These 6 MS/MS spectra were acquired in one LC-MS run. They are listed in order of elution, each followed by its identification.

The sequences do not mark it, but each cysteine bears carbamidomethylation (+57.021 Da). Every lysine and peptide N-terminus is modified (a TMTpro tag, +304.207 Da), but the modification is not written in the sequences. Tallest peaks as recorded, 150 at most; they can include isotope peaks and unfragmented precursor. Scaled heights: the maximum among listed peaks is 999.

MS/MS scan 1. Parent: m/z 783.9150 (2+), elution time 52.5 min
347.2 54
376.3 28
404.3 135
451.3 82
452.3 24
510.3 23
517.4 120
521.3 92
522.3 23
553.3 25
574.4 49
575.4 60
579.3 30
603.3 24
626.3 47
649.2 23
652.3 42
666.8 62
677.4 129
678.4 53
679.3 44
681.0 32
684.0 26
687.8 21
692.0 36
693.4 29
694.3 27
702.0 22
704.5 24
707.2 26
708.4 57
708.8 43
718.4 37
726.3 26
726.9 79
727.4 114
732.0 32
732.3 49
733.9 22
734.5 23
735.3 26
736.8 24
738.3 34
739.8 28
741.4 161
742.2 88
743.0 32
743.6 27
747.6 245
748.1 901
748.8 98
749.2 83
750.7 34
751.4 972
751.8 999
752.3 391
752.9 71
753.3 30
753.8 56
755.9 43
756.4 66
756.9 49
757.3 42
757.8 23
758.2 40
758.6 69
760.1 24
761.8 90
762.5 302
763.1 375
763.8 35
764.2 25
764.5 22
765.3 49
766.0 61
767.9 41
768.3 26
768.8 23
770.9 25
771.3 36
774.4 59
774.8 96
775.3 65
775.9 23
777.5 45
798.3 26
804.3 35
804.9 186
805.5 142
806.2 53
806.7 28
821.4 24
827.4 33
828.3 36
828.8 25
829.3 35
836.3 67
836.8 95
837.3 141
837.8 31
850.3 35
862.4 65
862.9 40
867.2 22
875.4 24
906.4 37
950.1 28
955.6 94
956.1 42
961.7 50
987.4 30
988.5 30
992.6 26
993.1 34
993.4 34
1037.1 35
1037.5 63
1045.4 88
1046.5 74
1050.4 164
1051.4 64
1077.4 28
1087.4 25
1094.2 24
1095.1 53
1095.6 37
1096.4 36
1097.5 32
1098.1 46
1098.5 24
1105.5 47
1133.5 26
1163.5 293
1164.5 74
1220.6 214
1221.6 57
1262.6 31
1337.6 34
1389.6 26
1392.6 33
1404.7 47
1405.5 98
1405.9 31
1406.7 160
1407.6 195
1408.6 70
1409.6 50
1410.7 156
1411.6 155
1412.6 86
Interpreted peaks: 347.2 y3 +TAR, 906.4 y8, 993.4 y9 +S, 1050.4 y10 +G, 1163.5 y11 +I, 404.3 b1 +V, 517.4 b2 +I, 574.4 b3 +G, 718.4 b5 +SG, 992.6 b7 +CN, 1105.5 b8 +L, 1220.6 b9 +D, 376.3 a1, 774.8 parent-H2O 2+, 1051.4 y10 isotope, 1164.5 y11 isotope, 1221.6 b9 isotope
Rank 1: VIGSGCNLDTAR
Assignment confidence: probable
Also possible: none found

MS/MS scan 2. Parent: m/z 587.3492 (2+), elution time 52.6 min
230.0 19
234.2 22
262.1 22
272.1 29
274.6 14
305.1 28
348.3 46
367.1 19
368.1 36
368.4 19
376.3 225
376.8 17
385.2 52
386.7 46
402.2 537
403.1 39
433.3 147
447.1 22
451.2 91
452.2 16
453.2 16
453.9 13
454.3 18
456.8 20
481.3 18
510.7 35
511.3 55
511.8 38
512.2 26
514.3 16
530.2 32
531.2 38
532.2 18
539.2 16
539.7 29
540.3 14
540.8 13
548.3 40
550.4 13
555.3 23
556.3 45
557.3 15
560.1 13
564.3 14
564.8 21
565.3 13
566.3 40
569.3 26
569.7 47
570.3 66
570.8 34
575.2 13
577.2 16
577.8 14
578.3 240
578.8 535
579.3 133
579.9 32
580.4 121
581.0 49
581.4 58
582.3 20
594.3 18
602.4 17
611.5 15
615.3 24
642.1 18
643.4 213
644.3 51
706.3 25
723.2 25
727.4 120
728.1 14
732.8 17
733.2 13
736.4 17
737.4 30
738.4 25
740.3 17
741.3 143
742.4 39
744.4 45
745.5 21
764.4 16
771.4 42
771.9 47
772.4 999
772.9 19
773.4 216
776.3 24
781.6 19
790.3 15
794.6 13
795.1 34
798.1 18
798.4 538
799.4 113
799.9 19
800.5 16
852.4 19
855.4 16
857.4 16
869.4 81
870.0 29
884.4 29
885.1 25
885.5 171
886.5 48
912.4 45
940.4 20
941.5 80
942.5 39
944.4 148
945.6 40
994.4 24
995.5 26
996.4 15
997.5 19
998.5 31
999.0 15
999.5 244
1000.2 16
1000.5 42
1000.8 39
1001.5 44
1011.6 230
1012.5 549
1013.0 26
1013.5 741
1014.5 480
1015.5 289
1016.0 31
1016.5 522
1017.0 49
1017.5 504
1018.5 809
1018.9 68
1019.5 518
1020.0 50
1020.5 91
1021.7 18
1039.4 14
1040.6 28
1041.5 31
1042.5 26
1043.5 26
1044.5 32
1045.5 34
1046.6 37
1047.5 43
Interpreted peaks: 402.2 y3 +LNR, 531.2 y4 +E, 741.3 y6 +PL, 798.4 y7 +G, 376.3 b1 +A, 433.3 b2 +G, 530.2 b3 +P, 643.4 b4 +L, 772.4 b5 +E, 885.5 b6 +L, 999.5 b7 +N, 272.1 y2-NH3, 385.2 y3-NH3, 348.3 a1, 578.3 parent-H2O 2+, 403.1 y3 isotope, 532.2 y4 isotope, 742.4 y6 isotope, 799.4 y7 isotope, 886.5 b6 isotope
Rank 1: AGPLELNR
Assignment confidence: secure
Also possible: none found

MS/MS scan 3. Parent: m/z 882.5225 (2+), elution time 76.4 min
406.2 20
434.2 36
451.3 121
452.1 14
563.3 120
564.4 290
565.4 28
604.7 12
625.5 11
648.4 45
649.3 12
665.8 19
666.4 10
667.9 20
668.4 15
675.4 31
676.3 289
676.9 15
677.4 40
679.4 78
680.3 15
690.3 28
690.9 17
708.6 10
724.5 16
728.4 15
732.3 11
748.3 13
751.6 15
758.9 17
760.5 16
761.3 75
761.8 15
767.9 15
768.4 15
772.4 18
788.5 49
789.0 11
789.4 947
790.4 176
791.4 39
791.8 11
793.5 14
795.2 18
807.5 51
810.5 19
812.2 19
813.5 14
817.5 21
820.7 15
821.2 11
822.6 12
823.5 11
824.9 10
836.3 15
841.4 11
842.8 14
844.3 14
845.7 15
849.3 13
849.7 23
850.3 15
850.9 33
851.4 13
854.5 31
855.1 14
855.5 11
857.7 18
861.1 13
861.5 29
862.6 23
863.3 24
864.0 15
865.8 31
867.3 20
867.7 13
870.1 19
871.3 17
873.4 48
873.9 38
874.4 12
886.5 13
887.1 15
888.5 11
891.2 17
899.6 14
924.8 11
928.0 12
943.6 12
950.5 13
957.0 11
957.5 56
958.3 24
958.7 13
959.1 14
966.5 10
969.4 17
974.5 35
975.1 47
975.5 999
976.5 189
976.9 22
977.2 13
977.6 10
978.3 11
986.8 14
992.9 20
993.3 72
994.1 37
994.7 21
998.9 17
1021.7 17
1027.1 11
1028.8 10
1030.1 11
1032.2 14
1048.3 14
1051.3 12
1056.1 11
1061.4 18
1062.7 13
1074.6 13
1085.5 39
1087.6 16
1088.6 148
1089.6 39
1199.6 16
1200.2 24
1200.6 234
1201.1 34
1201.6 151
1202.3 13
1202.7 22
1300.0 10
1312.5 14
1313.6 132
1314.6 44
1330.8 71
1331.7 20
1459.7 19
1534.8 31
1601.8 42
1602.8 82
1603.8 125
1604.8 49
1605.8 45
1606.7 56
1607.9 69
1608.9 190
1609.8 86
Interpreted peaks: 451.3 y1 +K, 564.4 y2 +I, 679.4 y3 +D, 807.5 y4 +Q, 975.5 y6 +PA, 1088.6 y7 +L, 1330.8 y9 +EL, 563.3 b2 +EE, 676.3 b3 +L, 789.4 b4 +L, 1085.5 b7 +PAQ, 1200.6 b8 +D, 1313.6 b9 +I, 861.5 y5-NH3, 406.2 a1, 648.4 a3, 761.3 a4, 452.1 y1 isotope, 565.4 y2 isotope, 680.3 y3 isotope, 790.4 b4 isotope, 976.5 y6 isotope, 1089.6 y7 isotope, 1314.6 b9 isotope, 1331.7 y9 isotope
Rank 1: EELLPAQDIK
Assignment confidence: secure
Also possible: none found

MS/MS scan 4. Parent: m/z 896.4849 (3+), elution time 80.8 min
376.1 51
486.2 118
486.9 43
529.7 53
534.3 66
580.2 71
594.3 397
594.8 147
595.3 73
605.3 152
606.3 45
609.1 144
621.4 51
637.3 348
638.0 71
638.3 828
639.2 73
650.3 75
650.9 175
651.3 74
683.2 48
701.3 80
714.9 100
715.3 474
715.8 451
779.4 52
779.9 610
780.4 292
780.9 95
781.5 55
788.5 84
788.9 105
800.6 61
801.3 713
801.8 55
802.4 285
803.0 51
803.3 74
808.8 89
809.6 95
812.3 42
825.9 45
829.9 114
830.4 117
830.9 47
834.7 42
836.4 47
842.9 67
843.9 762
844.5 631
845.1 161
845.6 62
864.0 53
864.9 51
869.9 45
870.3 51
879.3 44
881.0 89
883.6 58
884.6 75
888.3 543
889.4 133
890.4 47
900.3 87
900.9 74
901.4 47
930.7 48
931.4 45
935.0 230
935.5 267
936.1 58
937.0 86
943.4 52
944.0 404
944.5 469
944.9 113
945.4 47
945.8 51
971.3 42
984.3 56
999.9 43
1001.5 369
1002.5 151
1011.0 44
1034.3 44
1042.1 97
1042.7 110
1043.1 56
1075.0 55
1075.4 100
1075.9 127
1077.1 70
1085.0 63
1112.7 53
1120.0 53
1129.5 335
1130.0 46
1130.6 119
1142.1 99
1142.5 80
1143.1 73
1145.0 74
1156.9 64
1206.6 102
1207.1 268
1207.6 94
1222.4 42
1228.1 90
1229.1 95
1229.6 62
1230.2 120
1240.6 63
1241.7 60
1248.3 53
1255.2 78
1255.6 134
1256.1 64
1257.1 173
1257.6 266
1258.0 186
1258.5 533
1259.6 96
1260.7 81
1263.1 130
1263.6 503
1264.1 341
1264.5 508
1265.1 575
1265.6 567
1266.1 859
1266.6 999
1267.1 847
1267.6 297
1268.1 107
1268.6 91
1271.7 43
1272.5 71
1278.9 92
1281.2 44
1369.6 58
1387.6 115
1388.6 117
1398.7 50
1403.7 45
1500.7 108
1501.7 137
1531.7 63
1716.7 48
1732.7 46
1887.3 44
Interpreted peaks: 534.3 y4, 605.3 y5 +A, 801.3 y7 +PV, 888.3 y8 +S, 1001.5 y9 +L, 1129.5 y10 +Q, 1258.5 y11 +E, 1387.6 y12 +E, 1500.7 y13 +L, 1716.7 y15 +SE, 1075.4 y16 2+ +K, 376.1 b1 +A, 486.2 b3 2+ +YK, 594.3 b5 2+ +SE, 650.9 b6 2+ +L, 715.3 b7 2+ +E, 779.9 b8 2+ +E, 843.9 b9 2+ +Q, 900.3 b10 2+ +L, 944.5 b11 2+ +S, 1042.1 b13 2+ +PV, 1142.1 b15 2+ +AE, 1207.1 b16 2+ +E, 1257.6 b17 2+ +T, 1369.6 y12-H2O, 935.0 b11-H2O 2+, 606.3 y5 isotope, 889.4 y8 isotope, 1002.5 y9 isotope, 1259.6 y11 isotope, 1388.6 y12 isotope
Rank 1: AYKSELEEQLSPVAEETR
Assignment confidence: secure
Also possible: none found

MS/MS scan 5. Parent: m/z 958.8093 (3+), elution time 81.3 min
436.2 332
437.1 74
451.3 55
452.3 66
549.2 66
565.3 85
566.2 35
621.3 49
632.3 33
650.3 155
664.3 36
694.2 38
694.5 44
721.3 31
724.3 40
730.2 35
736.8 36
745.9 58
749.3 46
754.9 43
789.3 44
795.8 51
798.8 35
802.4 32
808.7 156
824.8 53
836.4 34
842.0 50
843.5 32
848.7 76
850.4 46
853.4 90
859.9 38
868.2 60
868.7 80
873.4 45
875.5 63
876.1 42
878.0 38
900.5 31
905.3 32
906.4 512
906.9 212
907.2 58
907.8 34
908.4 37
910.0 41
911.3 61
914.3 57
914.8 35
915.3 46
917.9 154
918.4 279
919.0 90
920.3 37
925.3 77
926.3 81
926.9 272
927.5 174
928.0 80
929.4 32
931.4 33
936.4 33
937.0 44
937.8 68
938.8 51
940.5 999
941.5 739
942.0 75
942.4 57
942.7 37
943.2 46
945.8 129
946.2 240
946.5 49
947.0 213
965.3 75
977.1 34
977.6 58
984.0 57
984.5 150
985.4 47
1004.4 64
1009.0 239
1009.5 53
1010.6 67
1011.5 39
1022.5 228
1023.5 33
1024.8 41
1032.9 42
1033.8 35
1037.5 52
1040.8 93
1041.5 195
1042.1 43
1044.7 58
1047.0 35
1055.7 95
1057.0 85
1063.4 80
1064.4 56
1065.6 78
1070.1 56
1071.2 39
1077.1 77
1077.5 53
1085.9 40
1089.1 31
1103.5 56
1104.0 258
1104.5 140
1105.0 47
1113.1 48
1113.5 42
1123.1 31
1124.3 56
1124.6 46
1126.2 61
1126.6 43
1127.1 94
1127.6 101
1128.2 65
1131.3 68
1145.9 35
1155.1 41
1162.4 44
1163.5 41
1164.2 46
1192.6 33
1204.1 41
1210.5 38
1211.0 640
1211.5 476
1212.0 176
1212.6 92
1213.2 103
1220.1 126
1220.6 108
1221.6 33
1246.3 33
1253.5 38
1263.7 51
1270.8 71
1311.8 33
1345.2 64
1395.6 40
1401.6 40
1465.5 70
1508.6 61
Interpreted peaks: 436.2 y3 +TCR, 549.2 y4 +I, 650.3 y5 +T, 749.3 y6 +V, 850.4 y7 +T, 1022.5 y9 +GD, 1037.5 b6, 1124.6 b7 +S, 1395.6 b10 +PSS, 926.9 b15 2+, 1063.4 b18 2+ +GDT, 1220.1 b21 2+ +VTI, 868.7 b14-H2O 2+, 917.9 b15-H2O 2+, 1104.0 b19-H2O 2+, 1211.0 b21-H2O 2+, 437.1 y3 isotope, 1023.5 y9 isotope
Rank 1: DIQM(+15.99)TQSPSSLSASVGDTVTITCR
Assignment confidence: probable
Also possible: none found

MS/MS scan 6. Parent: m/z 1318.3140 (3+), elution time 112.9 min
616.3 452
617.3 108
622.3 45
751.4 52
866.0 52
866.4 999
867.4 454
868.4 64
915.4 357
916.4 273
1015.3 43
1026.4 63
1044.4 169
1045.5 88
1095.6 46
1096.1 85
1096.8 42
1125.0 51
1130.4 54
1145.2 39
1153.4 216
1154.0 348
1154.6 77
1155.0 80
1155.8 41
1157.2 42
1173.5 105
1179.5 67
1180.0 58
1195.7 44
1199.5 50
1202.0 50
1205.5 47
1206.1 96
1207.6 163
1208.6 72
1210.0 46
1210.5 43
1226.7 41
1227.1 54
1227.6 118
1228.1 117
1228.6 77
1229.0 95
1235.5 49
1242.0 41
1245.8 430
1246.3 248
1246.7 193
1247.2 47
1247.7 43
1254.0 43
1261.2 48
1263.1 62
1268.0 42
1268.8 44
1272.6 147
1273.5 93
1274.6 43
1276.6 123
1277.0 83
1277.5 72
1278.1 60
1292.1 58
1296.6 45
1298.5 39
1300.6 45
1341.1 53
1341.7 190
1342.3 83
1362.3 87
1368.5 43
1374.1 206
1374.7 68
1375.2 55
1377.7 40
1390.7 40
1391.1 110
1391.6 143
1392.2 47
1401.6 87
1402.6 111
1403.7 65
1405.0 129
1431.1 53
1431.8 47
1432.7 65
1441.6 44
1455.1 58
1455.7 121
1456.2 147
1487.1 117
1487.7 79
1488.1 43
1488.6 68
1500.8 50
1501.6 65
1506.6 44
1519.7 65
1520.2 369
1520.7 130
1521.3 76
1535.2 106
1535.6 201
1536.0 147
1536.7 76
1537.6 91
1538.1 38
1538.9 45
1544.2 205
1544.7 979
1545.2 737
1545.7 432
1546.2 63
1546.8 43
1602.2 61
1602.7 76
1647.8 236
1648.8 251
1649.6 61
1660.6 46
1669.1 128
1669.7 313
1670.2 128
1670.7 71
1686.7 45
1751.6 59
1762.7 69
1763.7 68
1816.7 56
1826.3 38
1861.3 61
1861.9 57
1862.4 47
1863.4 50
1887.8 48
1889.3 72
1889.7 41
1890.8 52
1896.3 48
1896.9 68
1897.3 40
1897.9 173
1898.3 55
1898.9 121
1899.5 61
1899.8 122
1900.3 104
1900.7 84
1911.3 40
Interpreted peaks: 616.3 y6, 915.4 y9 +PSD, 1044.4 y10 +E, 1173.5 y11 +E, 1272.6 y12 +V, 1401.6 y13 +E, 1500.8 y14 +V, 1647.8 y15 +F, 1762.7 y16 +D, 1374.1 y21 2+, 1544.7 y24 2+ +PED, 622.3 b3 +FGL, 751.4 b4 +E, 866.4 b5 +D, 1207.6 b8 +PED, 1096.1 b13 2+, 1154.0 b14 2+ +D, 1227.1 b15 2+ +F, 1276.6 b16 2+ +V, 1341.1 b17 2+ +E, 1391.1 b18 2+ +V, 1455.7 b19 2+ +E, 1520.2 b20 2+ +E, 1669.7 b23 2+ +PSD, 1535.2 y24-H2O 2+, 617.3 y6 isotope, 867.4 b5 isotope, 1045.5 y10 isotope, 1208.6 b8 isotope, 1273.5 y12 isotope, 1648.8 y15 isotope, 1763.7 y16 isotope
Rank 1: FGLEDPEDDICKYDFVEVEEPSDGTILGR
Assignment confidence: secure
Also possible: none found

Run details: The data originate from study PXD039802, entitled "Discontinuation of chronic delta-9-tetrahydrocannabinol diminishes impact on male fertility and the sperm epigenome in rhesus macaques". The analysed material came from Macaca mulatta. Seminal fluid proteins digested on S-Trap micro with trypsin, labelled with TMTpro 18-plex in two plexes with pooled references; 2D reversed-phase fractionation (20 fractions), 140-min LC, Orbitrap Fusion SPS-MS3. Sample conditions: run type: fraction series; material: seminal fluid; mixed conditions: pre-THC, moderate THC, heavy THC and post-discontinuation samples plus pooled reference. Proteins were proteolysed with trypsin. Acquired on Orbitrap Fusion. Fragment m/z values are accurate only to about 0.5.